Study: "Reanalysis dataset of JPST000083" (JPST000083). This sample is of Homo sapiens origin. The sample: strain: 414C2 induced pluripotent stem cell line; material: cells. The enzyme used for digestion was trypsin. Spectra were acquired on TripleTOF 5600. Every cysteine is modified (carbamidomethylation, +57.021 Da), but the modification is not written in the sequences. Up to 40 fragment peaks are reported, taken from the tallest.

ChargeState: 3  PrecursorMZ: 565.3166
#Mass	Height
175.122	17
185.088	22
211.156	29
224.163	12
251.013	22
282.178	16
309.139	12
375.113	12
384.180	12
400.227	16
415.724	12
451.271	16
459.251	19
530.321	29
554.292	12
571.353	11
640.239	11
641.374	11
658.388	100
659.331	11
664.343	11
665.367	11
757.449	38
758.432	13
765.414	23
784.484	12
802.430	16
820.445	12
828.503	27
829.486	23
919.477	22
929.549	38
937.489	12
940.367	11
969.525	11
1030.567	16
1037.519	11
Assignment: DPPLAAVTTAVQELLR - 90%
Modified residues: none
Precursor error: -7.7 ppm
Share of listed intensity explained: 45%
Bond coverage: 6 of 15
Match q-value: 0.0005
Annotated peaks: y1 (175.122) | y4 (530.321) | y5-NH3 (641.374) | y5 (658.388) | y6 (757.449) | b8 (765.414) | y7 (828.503) | b10-H2O (919.477) | y8 (929.549) | b10 (937.489)